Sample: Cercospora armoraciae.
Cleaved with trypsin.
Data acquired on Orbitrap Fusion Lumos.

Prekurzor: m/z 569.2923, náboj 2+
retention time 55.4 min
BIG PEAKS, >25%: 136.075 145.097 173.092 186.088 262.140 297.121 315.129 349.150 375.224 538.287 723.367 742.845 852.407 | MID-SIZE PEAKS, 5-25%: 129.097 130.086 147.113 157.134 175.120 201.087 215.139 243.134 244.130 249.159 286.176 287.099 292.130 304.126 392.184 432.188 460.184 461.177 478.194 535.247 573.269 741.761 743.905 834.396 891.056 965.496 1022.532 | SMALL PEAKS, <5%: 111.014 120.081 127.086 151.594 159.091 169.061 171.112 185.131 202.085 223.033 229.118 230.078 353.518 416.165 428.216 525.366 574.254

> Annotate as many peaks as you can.
147.113	y1
262.140	y2
375.224	y3
538.287	y4
723.367	y6
852.407	y7
965.496	y8
173.092	b2
286.176	b3
130.086	y1-NH3
244.130	y2-H2O
834.396	y7-H2O
145.097	a2
157.134	int(AI-CO)
185.131	int(AI)
186.088	int(GQ)
215.139	int(IE-CO)
229.118	int(ID)
243.134	int(IE)
292.130	int(QY)
297.121	int(EGQ-H2O)
315.129	int(EGQ)
349.150	int(GQY)
392.184	int(YID)
428.216	int(IEGQ)
478.194	int(EGQY)
136.075	immonium Y

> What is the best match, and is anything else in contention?
TAIEGQYIDK (confident, 99%)